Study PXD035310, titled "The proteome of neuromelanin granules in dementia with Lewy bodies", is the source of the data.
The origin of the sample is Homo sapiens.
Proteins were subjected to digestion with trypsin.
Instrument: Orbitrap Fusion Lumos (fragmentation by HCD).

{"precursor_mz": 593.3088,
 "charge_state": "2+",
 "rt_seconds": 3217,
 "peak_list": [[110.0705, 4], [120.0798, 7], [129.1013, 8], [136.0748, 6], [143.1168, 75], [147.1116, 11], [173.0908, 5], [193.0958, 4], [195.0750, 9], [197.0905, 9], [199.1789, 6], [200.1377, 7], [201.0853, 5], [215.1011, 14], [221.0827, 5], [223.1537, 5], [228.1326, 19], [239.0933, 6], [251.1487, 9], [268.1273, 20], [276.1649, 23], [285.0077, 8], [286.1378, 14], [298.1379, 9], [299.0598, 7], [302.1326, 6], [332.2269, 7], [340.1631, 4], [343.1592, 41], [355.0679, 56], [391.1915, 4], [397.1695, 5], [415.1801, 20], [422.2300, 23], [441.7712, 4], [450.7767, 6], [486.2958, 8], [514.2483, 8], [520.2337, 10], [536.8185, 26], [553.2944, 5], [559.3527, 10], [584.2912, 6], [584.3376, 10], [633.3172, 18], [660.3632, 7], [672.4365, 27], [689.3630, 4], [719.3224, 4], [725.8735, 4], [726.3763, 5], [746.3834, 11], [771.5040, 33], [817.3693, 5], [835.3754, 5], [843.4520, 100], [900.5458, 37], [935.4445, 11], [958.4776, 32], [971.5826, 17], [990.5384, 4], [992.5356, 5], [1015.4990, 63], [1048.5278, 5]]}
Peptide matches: {"(+57.02)-IGDPLLEDTR": "85%", "none of these": "15%"}
Molecular formula: C50H84N14O19
Precursor error: -0.6 ppm
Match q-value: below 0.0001
Annotation:
mz,ion
143.12,a1
200.14,a2
228.13,b2
276.16,y2
343.16,b3
391.19,y3
422.23,y7++
520.23,y4
553.29,b5
633.32,y5
843.45,y7
958.48,y8
1015.50,y9